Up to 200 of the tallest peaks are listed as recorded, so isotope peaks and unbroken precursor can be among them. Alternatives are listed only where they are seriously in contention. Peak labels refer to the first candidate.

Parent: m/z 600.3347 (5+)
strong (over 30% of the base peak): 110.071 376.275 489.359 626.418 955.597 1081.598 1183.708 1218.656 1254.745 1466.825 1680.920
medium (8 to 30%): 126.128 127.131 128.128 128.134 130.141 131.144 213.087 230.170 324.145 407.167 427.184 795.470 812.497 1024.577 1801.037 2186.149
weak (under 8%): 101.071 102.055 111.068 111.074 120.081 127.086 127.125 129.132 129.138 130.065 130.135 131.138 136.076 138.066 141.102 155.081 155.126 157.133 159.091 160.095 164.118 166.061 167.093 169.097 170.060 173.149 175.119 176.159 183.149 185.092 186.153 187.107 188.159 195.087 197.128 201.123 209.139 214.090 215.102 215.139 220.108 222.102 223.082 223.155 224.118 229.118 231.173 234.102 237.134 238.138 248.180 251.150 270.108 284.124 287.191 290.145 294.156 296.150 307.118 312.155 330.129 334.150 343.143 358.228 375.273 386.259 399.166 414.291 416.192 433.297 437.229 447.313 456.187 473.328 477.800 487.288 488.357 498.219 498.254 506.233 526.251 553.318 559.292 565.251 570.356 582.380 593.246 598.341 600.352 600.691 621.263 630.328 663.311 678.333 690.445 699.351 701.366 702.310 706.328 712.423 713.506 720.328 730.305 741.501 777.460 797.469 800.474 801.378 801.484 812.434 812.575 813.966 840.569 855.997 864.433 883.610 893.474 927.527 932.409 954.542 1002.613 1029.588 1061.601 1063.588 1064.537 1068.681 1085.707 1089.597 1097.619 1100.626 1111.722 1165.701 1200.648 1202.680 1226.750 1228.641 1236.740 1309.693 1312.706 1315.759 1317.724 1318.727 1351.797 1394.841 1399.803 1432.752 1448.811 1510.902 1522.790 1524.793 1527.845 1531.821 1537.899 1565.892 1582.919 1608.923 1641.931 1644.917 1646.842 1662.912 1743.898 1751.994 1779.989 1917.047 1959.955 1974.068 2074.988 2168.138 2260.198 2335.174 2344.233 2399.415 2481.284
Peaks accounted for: 1183.708 [b7] | 110.071 [imm. H] | 955.597 [b5] | 1680.920 [b12] | 489.359 [y2] | 1254.745 [b8] | 1466.825 [b10] | 376.275 [y1] | 1081.598 [y7] | 1218.656 [y8] | 626.418 [y3] | 812.497 [y4] | 130.141 [reporter] | 230.170 [intact tag] | 1024.577 [y6] | 126.128 [reporter] | 127.131 [reporter] | 213.087 [int(PD)] | 427.184 [int(PDVD)] | 131.144 [reporter] | 128.134 [reporter] | 795.470 [y4-NH3] | 128.128 [reporter] | 407.167 [int(HGPD)] | 2186.149 [b17] | 324.145 [int(WH)] | 1068.681 [b6] | 127.125 [reporter] | 131.138 [reporter] | 159.091 [imm. W] | 129.138 [reporter] | 130.135 [reporter] | 195.087 [int(HG)] | 741.501 [b3] | 840.569 [b4] | 1779.989 [b13] | 270.108 [int(GPD)] | 237.134 [int(VH)] | 1974.068 [b15] | 1226.750 [a8] | 1432.752 [y10] | 1743.898 [y13] | 1531.821 [y11] | 1565.892 [b11] | 927.527 [y5] | 312.155 [int(PDV)] | 111.074 [imm. H 13C] | 1917.047 [b14] | 251.150 [int(HL)] | 1317.724 [y9] | 185.092 [int(PD-CO)] | 296.150 [int(WH-CO)] | 812.575 [a4] | 215.102 [int(VD)] | 287.191 [b1] | 1662.912 [b12-H2O] | 1318.727 [y9 13C] | 201.123 [int(DI-CO)] | 1646.842 [y12] | 209.139 [int(VH-CO)] | 223.155 [int(HL-CO)] | 229.118 [int(DI)] | 187.107 [int(VD-CO)] | 1448.811 [b10-H2O] | 437.229 [int(WHL)] | 155.081 [int(GP)] | 663.311 [int(PDVDVH)] | 294.156 [int(VHG)] | 167.093 [int(HG-CO)] | 284.124 [int(DAP)] | 713.506 [a3] | 127.086 [int(GP-CO)] | 1063.588 [y7-H2O] | 1751.994 [a13] | 1200.648 [y8-H2O] | 2168.138 [b17-H2O] | 1351.797 [b9] | 214.090 [int(PD) 13C] | 1236.740 [b8-H2O] | 456.187 [int(GPDW)] | 330.129 [int(DVD)] | 231.173 [intact tag 13C] | 129.132 [reporter] | 1165.701 [b7-H2O] | 169.097 [int(AP)] | 399.166 [int(PDW)] | 526.251 [int(PDVDV)] | 1537.899 [a11] | 141.102 [int(AP-CO)] | 160.095 [imm. W 13C] | 238.138 [int(VH) 13C]
Peptide: (tmt)-GPK(tmt)VDIDAPDVDVHGPDWHLK(tmt)
Assignment confidence: very strong, 99%
Formula: C128[13C]12H216N31[15N]3O38 | Monoisotopic mass: 2996.6328 Da | Share of listed intensity explained: 84% | Bonds covered: 19 of 20 | Source protein: Neuroblast differentiation-associated protein AHNAK (AHNAK, Q09666) | Measured neutral mass: 2996.637 Da

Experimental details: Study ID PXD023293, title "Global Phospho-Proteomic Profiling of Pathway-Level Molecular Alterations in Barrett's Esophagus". Sampled organism(s): Homo sapiens. Conditions of this sample: material: esophageal biopsy; multiplexed: Barrett's esophagus, paired adjacent normal and non-Barrett's control biopsies. Proteolysis: trypsin. Measurements were performed with Q Exactive HF-X as the instrument. Charge deconvolution was applied to those fragments whose charge was readable.